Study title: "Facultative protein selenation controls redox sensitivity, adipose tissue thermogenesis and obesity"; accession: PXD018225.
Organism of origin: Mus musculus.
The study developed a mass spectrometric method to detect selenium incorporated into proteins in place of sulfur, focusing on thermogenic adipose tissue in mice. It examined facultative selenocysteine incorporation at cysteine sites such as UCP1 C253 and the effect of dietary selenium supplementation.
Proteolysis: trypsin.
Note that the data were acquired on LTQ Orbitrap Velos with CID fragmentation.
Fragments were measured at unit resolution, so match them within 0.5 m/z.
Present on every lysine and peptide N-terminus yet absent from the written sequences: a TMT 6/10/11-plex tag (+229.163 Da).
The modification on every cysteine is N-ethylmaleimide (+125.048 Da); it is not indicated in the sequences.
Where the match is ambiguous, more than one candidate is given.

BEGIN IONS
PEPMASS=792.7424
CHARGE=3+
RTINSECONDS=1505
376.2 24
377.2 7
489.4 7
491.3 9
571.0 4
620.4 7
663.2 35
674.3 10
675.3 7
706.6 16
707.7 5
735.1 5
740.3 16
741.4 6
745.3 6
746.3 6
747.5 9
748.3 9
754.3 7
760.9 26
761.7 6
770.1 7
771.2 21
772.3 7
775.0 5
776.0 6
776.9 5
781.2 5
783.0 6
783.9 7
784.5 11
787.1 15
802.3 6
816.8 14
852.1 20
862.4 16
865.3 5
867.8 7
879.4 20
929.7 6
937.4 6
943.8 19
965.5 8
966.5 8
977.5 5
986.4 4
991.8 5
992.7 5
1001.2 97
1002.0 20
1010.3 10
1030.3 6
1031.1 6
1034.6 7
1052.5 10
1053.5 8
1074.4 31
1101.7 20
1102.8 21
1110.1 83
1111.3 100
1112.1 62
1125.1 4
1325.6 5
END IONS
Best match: SCEAGYSPSYKEDK
Probability correct: 99%
Precursor mass error: +5.5 ppm; Intensity explained: 35%; Backbone bonds with an ion: 10 of 13; Source protein: Cathepsin B (Ctsb, P10605); Location: 210-223; Taxon: Mus musculus; Residues the ladder does not order: S1-E3, P8-S9
Matched peaks:
376.2 → y1+
491.3 → y2+
620.4 → y3+
977.5 → y4+
489.4 → y4++
571.0 → y5++
663.2 → y7++
706.6 → y8++
816.8 → y10++
852.1 → y11++
674.3 → b3+
745.3 → b4+
802.3 → b5+
965.5 → b6+
1052.5 → b7+
879.4 → b11++
943.8 → b12++
1001.2 → b13++
787.1 → p-H2O+++
377.2 → y1+ isotope